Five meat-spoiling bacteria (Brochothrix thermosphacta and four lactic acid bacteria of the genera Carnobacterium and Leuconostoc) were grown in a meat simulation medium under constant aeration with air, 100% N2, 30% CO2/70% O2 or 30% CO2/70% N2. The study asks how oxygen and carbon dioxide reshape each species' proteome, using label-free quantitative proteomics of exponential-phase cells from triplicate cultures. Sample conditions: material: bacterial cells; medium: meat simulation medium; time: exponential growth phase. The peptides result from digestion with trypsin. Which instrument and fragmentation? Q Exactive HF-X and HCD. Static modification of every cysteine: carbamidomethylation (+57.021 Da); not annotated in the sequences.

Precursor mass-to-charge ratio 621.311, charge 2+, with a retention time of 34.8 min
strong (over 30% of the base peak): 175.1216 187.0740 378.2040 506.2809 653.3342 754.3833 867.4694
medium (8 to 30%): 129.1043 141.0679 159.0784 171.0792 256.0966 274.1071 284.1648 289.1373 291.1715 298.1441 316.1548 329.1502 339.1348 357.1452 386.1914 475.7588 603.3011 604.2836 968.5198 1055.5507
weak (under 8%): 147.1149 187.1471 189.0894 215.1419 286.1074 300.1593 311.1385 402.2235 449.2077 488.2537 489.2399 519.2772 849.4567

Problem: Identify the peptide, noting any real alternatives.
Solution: ADSTLTFQSGSK - 99%

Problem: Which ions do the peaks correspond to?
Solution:
147.1149 y1
291.1715 y3
378.2040 y4
653.3342 y6
754.3833 y7
867.4694 y8
968.5198 y9
1055.5507 y10
187.0740 b2
274.1071 b3
129.1043 y1-18
488.2537 y5-18
489.2399 y5-17
849.4567 y8-18
475.7588 y9-18^2+
519.2772 y10-18^2+
256.0966 b3-18
357.1452 b4-18
159.0784 a2
171.0792 ST-18 internal
187.1471 TL-28 internal
189.0894 ST internal
215.1419 TL internal